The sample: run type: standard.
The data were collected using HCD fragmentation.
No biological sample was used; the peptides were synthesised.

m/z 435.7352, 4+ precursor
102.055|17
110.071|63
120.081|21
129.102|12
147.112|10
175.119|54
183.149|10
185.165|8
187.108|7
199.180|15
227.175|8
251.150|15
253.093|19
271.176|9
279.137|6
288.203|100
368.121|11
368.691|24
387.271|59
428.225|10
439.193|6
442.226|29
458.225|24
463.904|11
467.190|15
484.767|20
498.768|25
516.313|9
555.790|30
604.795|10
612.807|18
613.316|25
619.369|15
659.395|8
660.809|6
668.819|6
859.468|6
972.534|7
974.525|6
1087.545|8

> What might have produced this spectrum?
HDDVIRFINNEVLR, 0.99

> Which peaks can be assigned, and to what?
102.06 is immonium E, 110.07 is immonium H, 120.08 is immonium F, 175.12 is y1, 253.09 is b2, 271.18 is y2-NH3, 288.20 is y2, 368.12 is b3, 368.69 is b6^2+, 387.27 is y3, 439.19 is a4, 442.23 is b7^2+, 467.19 is b4, 498.77 is b8^2+, 516.31 is y4, 555.79 is b9^2+, 612.81 is b10^2+, 668.82 is b11-NH3^2+

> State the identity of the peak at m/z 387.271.
Ion: y3. m/z: 387.271. Corresponds to the last 3 residues (VLR), charge 1+.

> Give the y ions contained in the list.
y1, y2, y3 and y4.

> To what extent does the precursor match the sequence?
The m/z should be 435.7351 in theory, so the error is +0.1 ppm.